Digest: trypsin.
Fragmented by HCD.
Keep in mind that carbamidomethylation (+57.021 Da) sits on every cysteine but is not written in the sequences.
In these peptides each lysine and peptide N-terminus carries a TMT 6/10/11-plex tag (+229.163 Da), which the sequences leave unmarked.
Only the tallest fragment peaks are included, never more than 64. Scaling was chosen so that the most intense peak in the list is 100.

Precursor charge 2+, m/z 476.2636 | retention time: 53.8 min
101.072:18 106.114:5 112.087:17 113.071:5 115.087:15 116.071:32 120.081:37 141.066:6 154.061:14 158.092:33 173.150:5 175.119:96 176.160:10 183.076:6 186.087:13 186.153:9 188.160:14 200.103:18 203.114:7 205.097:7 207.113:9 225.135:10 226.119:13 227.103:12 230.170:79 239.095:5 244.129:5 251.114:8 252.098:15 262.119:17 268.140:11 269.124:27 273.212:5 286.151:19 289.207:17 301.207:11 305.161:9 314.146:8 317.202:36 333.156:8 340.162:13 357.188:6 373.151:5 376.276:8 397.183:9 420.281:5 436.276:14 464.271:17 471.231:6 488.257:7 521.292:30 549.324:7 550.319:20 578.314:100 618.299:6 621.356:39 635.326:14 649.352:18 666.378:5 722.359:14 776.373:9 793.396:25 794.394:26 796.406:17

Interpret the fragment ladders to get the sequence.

The precursor appears at m/z 476.2636 with charge 2+; its neutral mass is 950.513 Da.

From the C-terminus, the y series, with water plus one proton (19.018) as its origin:
y1 175.119: +156.101 = R
y? 488.257: +313.138 = residues not identified by this step
y? 635.326: +147.069 = F
MH+ exceeds the last y ion by 316.19, corresponding to S with the terminal +229.16

Reading from the N-terminal end, the b series starts at a proton (1.007):
b1 317.202: +316.195 = S with the terminal +229.16
b2 464.271: +147.069 = F
b3 521.292: +57.021 = G
b4 578.314: +57.022 = G
b5 649.352: +71.038 = A
Last b -> MH+ - H2O (whole peptide): 284.16 = possibly Q + R

Across the two ladders, b 649.352 to the complement of y 175.119: 128.06 = Q

The matching sequence is SFGGAQR, which has a calculated mass of 950.514 Da.

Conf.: high
Annotation: 175.119 [y1] | 488.257 [y5] | 635.326 [y6] | 317.202 [b1] | 464.271 [b2] | 521.292 [b3] | 578.314 [b4] | 649.352 [b5] | 158.092 [y1-NH3] | 286.151 [y2-NH3] | 357.188 [y3-NH3] | 471.231 [y5-NH3] | 618.299 [y6-NH3] | 289.207 [a1] | 436.276 [a2] | 550.319 [a4] | 621.356 [a5] | 186.087 [internal GGA] | 200.103 [internal AQ] | 205.097 [internal FG] | 262.119 [internal FGG] | 314.146 [internal GGAQ] | 333.156 [internal FGGA] | 101.072 [imm(Q)] | 112.087 [imm(R-NH3)] | 120.081 [imm(F)] | 230.170 [intact tag]